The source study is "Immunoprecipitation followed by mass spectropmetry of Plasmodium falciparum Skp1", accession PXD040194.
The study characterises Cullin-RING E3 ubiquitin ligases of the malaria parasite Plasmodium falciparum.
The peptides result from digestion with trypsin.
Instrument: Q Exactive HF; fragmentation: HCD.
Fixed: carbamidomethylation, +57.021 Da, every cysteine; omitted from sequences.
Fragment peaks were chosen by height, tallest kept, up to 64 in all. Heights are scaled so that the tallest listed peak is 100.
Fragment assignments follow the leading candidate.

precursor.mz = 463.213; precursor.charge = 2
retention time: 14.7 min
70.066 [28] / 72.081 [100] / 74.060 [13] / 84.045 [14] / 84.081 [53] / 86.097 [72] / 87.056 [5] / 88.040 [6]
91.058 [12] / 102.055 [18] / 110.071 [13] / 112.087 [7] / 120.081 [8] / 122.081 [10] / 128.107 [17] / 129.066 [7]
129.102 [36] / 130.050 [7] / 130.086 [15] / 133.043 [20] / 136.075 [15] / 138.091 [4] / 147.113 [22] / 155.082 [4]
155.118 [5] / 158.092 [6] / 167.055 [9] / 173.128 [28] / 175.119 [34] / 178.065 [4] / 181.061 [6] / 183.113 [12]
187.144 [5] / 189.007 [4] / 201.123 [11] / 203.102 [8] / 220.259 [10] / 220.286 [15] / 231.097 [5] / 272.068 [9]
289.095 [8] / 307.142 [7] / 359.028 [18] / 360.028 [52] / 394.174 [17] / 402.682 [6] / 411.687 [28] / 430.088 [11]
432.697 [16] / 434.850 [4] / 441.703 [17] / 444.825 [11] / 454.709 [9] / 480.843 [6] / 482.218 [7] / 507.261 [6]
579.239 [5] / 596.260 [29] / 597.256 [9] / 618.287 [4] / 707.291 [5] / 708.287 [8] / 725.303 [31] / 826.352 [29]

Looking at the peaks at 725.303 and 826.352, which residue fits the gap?
Delta = 101.049; match: threonine (T) (residue mass 101.048).

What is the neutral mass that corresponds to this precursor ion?
924.411 Da, the result of (m/z minus 1.00728) times 2.

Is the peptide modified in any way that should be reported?
Nope.

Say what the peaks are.
175.12 y1 | 482.22 y3 | 596.26 y4 | 725.30 y5 | 826.35 y6 | 201.12 b2 | 158.09 y1-NH3 | 579.24 y4-NH3 | 707.29 y5-H2O | 183.11 b2-H2O | 173.13 a2 | 72.08 V immonium | 74.06 T immonium | 84.05 E-H2O immonium | 87.06 N immonium | 102.06 E immonium | 112.09 R-NH3 immonium | 120.08 F immonium | 133.04 C(cam) immonium

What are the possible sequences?
VTENCFR (98%)

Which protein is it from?
Merozoite surface protein P92 (PF92, Q8ID66), residues 411 to 417.

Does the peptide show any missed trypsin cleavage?
There are none.

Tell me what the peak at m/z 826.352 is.
mz=826.352; ion=y6; description=the last 6 residues (TENCFR), charge 1+

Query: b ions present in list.
b2.